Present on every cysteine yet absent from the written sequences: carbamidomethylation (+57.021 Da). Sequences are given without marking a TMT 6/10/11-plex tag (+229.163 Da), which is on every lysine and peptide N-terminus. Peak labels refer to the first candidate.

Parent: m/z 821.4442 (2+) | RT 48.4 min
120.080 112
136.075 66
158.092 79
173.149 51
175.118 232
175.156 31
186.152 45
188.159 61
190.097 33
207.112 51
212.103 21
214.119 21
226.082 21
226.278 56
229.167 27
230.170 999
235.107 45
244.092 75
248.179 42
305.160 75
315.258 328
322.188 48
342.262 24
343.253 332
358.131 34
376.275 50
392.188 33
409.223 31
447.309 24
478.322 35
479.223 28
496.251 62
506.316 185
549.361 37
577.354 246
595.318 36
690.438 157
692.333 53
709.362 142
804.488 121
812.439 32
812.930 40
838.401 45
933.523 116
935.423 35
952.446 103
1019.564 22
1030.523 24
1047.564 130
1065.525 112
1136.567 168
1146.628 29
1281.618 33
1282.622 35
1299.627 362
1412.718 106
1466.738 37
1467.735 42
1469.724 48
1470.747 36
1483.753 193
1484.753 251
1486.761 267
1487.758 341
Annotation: 175.118 y1, 322.188 y2, 409.223 y3, 496.251 y4, 595.318 y5, 709.362 y6, 838.401 y7, 952.446 y8, 1065.525 y9, 1136.567 y10, 1299.627 y11, 343.253 b1, 506.316 b2, 577.354 b3, 690.438 b4, 933.523 b6, 1047.564 b7, 1146.628 b8, 158.092 y1-NH3, 305.160 y2-NH3, 392.188 y3-NH3, 479.223 y4-NH3, 692.333 y6-NH3, 935.423 y8-NH3, 1281.618 y11-H2O, 315.258 a1, 478.322 a2, 549.361 a3, 1019.564 a7, 812.439 parent-H2O²⁺, 812.930 parent-NH3²⁺, 207.112 int YA-CO, 214.119 int NV, 226.082 int NE-H2O, 235.107 int YA, 244.092 int NE, 120.080 imm. F, 136.075 imm. Y, 230.170 whole tag, 1282.622 y11-H2O iso1
Rank 1: IYALNENVSSFR 99%
Formula: C71[13C]4H117N18[15N]O22 | Theoretical neutral mass: 1640.8725 Da | Mass error: +0.8 ppm | Share of listed intensity explained: 71% | Backbone bonds with an ion: 11 of 11 | From protein: UV radiation resistance-associated gene protein (UVRAG, Q9P2Y5) | Species: Homo sapiens | Measured neutral mass: 1640.874 Da | Residues whose order the peaks leave open: none

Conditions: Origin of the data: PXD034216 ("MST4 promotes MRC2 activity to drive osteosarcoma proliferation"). Taxonomy: Homo sapiens. Experimental condition: strain: SaOS-2; material: osteosarcoma cells; tmt mix: MST4 overexpression and empty vector control, three replicates each. Protein cleavage by trypsin. The fragmentation method was HCD, and the measurements were made on Orbitrap Fusion.